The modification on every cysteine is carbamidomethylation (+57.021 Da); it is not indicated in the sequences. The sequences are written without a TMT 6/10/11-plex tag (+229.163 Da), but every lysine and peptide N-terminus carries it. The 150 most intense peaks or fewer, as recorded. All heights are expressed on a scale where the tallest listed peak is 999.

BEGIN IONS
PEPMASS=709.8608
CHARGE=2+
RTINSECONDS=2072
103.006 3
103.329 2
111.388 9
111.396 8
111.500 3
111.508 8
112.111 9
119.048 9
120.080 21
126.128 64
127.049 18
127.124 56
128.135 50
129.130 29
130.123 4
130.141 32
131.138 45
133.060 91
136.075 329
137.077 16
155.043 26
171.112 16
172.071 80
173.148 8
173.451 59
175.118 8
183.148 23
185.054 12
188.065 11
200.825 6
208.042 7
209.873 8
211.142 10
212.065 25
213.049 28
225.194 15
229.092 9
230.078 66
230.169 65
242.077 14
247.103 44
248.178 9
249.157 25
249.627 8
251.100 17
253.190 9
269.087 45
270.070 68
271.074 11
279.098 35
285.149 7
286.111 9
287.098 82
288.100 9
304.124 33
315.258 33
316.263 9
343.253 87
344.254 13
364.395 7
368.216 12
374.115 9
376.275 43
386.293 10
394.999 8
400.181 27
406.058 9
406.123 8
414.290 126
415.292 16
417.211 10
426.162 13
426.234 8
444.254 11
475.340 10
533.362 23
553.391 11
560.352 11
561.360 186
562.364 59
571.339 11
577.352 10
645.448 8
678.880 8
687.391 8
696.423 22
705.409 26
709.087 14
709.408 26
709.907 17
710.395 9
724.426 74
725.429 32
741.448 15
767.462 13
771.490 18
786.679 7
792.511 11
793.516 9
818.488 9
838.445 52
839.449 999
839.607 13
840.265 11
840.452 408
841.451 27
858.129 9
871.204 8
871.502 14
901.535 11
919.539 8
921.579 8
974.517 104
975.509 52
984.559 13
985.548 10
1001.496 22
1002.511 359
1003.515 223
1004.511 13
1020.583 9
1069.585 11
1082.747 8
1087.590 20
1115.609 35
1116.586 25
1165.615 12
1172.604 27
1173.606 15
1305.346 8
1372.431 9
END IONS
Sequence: LAFYDYIGNN (0.99)
Formula: C64[13C]4H96N13[15N]O19; Precursor error: -0.7 ppm; Backbone bonds with an ion: 9 of 9; Organism: Arabidopsis thaliana; Neutral mass: 1417.707 Da; Specificity: one end was not made by the enzyme; Order taken from the database: none
Fragment annotation:
120.080,immonium F
126.128,tag reporter
127.124,tag reporter
128.135,tag reporter
129.130,tag reporter
130.141,tag reporter
131.138,tag reporter
133.060,y(1)
136.075,immonium Y
137.077,immonium Y 13C
171.112,int IG
172.071,int GN
229.092,y(2)-H2O
230.078,y(2)-NH3
230.169,whole tag
247.103,y(2)
251.100,int YD-CO
279.098,int YD
287.098,y(3)-NH3
288.100,y(3)-NH3 13C
304.124,y(3)
315.258,a(1)
316.263,a(1) 13C
343.253,b(1)
344.254,b(1) 13C
386.293,a(2)
400.181,y(4)-NH3
414.290,b(2)
415.292,b(2) 13C
417.211,y(4)
426.162,int FYD
533.362,a(3)
561.360,b(3)
562.364,b(3) 13C
696.423,a(4)
724.426,b(4)
725.429,b(4) 13C
839.449,b(5)
840.452,b(5) 13C
841.451,b(5) 13C2
974.517,a(6)
1002.511,b(6)
1003.515,b(6) 13C
1004.511,b(6) 13C2
1172.604,b(8)
1173.606,b(8) 13C

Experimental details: organism=Arabidopsis thaliana. Sample details: material: seedling. The proteins had been digested by trypsin. These are HCD spectra acquired on Q Exactive.